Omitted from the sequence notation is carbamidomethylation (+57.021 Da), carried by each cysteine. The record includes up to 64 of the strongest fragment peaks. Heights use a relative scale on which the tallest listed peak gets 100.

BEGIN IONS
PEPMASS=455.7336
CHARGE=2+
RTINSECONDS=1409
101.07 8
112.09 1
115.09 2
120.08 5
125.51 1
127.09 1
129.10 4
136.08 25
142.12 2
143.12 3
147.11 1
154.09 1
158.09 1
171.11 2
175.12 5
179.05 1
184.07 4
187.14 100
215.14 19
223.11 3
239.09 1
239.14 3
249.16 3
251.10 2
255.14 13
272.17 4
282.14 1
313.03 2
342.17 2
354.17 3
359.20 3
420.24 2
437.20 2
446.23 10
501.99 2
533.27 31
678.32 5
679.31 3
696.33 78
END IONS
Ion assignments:
175.12: y1 +R
272.17: y2 +P
359.20: y3 +S
446.23: y4 +S
533.27: y5 +S
696.33: y6 +Y
215.14: b2 +TL
158.09: y1-NH3
255.14: y2-NH3
342.17: y3-NH3
678.32: y6-H2O
679.31: y6-NH3
187.14: a2
223.11: int(YS-CO)
251.10: int(YS)
112.09: immonium R-NH3
136.08: immonium Y
Rank 1: TLYSSSPR (firm)
Mods: none | Chemical formula: C39H63N11O14 | Calculated mass: 909.4556 Da | Bonds covered: 6 of 7 | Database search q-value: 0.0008 | Precursor neutral mass: 909.453 Da

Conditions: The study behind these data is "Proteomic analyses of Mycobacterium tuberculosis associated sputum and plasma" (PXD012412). Species listed for the study: Mycobacterium tuberculosis and Homo sapiens. Sample conditions: material: blood plasma; extract: FASP tryptic digest. The proteins were cleaved with trypsin. The measurements used Q Exactive as the mass spectrometer and HCD for fragmentation.